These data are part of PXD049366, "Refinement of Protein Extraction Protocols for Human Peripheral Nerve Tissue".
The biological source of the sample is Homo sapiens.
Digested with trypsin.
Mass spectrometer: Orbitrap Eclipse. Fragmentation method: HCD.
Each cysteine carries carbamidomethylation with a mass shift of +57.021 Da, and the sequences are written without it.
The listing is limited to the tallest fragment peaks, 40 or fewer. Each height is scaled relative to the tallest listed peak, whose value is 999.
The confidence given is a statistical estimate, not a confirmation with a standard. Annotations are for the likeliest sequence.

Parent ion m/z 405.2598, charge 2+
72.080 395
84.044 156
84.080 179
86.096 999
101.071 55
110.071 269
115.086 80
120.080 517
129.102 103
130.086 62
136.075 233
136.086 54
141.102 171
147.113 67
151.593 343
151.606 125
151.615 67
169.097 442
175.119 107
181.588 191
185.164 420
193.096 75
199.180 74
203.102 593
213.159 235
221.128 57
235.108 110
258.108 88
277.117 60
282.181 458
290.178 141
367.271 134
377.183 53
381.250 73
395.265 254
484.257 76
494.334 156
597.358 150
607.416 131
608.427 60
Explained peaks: 86.096 [imm(L/I)] | 203.102 [y2] | 282.181 [int. LPA] | 185.164 [a2] | 72.080 [imm(V)] | 395.265 [int. LPAL] | 213.159 [b2] | 494.334 [b5] | 597.358 [y6] | 607.416 [b6] | 381.250 [b4]
Peptide candidates:
1) VLPALLPS, firm, 98%
Modifications: none; Molecular formula: C39H68N8O10; Calculated mass: 808.5058 Da; Error: -1.0 ppm; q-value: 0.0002; Protein match: Fumarylacetoacetase (FAH, P16930); Taxon: Homo sapiens; Precursor neutral mass: 808.505 Da